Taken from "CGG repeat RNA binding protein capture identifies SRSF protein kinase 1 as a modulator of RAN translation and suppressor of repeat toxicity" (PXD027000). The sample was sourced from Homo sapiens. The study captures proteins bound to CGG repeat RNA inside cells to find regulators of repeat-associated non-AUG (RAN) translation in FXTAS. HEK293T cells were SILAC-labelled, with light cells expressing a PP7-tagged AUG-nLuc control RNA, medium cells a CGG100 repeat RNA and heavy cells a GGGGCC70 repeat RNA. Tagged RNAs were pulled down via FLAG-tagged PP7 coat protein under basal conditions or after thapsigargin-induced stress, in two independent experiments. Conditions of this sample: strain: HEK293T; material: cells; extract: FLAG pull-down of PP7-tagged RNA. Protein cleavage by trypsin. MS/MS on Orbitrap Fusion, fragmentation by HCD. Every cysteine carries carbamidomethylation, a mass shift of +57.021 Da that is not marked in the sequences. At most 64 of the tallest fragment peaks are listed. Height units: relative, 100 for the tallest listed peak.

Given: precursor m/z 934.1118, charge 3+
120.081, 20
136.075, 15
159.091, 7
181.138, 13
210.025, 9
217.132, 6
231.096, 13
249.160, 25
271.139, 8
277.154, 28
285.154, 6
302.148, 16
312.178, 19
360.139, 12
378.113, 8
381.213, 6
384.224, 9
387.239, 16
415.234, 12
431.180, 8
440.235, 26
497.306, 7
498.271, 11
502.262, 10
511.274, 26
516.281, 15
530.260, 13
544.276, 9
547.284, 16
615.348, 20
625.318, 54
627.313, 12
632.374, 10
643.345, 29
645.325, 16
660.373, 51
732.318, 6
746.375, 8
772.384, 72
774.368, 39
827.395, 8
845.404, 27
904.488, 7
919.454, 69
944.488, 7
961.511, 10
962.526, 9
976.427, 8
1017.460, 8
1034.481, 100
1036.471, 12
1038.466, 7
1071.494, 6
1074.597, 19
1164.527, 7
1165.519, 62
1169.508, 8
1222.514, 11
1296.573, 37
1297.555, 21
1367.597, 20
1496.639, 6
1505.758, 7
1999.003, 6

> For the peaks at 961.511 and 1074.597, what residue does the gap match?
It works out to 113.086, which fits leucine or isoleucine (L/I) (residue mass 113.084).

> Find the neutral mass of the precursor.
Taking the proton mass 1.00728 off the m/z and then multiplying by 3 gives 2799.314 Da.

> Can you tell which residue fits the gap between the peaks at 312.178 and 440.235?
They sit 128.057 apart, and that matches glutamine (Q) (residue mass 128.059).

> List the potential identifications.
{"LYVGNIPFGITEEAMMDFFNAQMR(+6)": 0.99}

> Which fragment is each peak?
120.081 imm. F | 136.075 imm. Y | 181.138 y1 | 231.096 TE internal | 249.160 a2 | 271.139 VGN internal | 277.154 b2 | 285.154 GNI internal | 302.148 PFG internal | 312.178 y2 | 360.139 TEE internal | 378.113 MMD internal | 384.224 VGNI internal | 415.234 b4-H2O | 431.180 TEEA internal | 440.235 y3 | 511.274 y4 | 516.281 PFGIT internal | 530.260 b5-NH3 | 547.284 b5 | 625.318 y5 | 632.374 a6 | 643.345 b6-NH3 | 645.325 PFGITE internal | 660.373 b6 | 772.384 y6 | 904.488 b8 | 919.454 y7 | 944.488 b9-NH3 | 961.511 b9 | 1017.460 y8-NH3 | 1034.481 y8 | 1074.597 b10 | 1165.519 y9 | 1367.597 y11 | 1496.639 y12

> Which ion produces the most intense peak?
m/z: 1034.481 | Ion: y8 | Description: the last 8 residues (DFFNAQMR), charge 1+